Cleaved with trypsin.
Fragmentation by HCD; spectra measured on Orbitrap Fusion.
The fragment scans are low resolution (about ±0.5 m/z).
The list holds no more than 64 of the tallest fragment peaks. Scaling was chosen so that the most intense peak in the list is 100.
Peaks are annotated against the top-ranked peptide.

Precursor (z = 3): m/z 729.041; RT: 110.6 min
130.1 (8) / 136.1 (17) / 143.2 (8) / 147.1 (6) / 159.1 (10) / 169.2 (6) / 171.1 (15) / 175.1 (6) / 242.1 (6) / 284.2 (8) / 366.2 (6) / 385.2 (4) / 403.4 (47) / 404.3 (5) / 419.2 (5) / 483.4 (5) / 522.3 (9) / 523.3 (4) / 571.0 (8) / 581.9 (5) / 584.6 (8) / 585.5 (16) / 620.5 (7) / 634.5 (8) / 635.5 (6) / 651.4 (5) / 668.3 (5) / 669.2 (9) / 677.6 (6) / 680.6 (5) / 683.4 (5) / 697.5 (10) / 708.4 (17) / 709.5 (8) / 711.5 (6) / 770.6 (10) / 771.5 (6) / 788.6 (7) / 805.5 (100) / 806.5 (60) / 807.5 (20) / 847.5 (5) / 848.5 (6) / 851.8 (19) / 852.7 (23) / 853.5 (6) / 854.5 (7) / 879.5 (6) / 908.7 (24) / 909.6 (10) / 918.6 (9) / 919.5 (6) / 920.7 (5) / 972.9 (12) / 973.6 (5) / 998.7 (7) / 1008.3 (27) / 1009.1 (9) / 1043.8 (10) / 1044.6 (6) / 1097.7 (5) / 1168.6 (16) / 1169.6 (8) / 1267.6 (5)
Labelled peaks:
175.1	y1
522.3	y4
651.4	y5
708.4	y6
805.5	y7
403.4	y7++
918.6	y8
677.6	y12++
770.6	y13++
851.8	y14++
908.7	y15++
972.9	y16++
1008.3	y17++
1043.8	y18++
171.1	b2
242.1	b3
483.4	b5
1267.6	b11
634.5	b11++
143.2	a2
1168.6	b10 or y10
136.1	imm. Y
159.1	imm. W
709.5	y6 isotope
806.5	y7 isotope
919.5	y8 isotope
Proposed peptide: VAAQLYWQGEVIPGEISFR and a sodium ion in place of a proton (+21.982 Da), position not fixed by the fragments
Estimated probability: 90%
Measured neutral mass: 2184.101 Da